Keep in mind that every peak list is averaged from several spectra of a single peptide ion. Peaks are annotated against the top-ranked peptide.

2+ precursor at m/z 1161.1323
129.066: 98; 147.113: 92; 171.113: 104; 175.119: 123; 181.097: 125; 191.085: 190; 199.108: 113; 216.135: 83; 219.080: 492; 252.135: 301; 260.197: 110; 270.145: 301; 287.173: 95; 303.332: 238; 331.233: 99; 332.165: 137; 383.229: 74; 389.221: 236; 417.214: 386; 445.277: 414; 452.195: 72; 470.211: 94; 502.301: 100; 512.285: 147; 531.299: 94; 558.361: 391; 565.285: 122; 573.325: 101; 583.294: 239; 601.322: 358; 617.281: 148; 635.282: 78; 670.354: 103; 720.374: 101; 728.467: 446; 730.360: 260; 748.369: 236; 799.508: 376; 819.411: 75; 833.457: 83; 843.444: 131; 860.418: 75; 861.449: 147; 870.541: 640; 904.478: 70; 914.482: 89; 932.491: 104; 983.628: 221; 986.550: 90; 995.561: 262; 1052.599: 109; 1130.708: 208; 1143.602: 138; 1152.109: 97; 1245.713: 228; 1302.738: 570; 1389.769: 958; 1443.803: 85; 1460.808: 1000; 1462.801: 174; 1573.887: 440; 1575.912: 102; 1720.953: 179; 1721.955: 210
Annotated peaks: 147.113 y(1), 260.197 y(2), 331.233 y(3), 445.277 y(4), 558.361 y(5), 728.467 y(7), 799.508 y(8), 870.541 y(9), 983.628 y(10), 1130.708 y(11), 1245.713 y(12), 1302.738 y(13), 1389.769 y(14), 1460.808 y(15), 1573.887 y(16), 1720.953 y(17), 995.561 y(20)²⁺, 219.080 b(2), 332.165 b(3), 748.369 b(7), 861.449 b(8), 932.491 b(9), 1443.803 y(15)-NH3, 986.550 y(20)-H2O²⁺, 583.294 b(6)-H2O, 730.360 b(7)-H2O, 843.444 b(8)-H2O, 914.482 b(9)-H2O, 191.085 a(2), 720.374 a(7), 833.457 a(8), 129.066 internal AG, 171.113 internal GI, 181.097 internal PT-H2O, 199.108 internal PT, 252.135 internal PTA-H2O, 270.145 internal PTA, 383.229 internal LPTA, 417.214 internal PTAF, 1721.955 y(17)+i
Sequences that fit:
1. SMLPTAFLASGDFIAAGIINALK (near certain, 99%)
Mods: none; Monoisotopic mass: 2320.2501 Da; Intensity explained: 78%; Residues the ladder does not order: S1-M2, P4-A6, G17-I18

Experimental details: The biological source of the sample is Escherichia coli. Ions fragmented via HCD.